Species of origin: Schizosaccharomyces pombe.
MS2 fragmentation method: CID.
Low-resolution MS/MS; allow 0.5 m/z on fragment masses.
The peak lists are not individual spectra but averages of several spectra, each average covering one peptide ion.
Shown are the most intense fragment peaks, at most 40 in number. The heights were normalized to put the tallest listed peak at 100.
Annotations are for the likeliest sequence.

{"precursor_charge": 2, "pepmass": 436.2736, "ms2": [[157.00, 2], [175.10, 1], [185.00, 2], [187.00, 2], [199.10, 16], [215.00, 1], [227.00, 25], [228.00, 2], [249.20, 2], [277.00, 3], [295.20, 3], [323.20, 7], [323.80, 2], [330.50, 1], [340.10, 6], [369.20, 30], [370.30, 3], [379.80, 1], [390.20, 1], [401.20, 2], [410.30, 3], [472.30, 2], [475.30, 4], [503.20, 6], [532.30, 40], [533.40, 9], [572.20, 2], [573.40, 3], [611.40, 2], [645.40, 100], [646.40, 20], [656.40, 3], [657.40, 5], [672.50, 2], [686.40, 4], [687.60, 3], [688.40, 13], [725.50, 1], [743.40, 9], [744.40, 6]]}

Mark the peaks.
369.20 (y3), 532.30 (y4), 645.40 (y5), 227.00 (b2), 340.10 (b3), 503.20 (b4), 199.10 (a2), 475.30 (a4), 370.30 (y3 isotope), 533.40 (y4 isotope), 646.40 (y5 isotope)

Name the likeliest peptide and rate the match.
#1 LIIYPPR (99%)

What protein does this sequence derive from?
Glutamate synthase [NADH] (glt1, Q9C102), residues 1397 to 1403.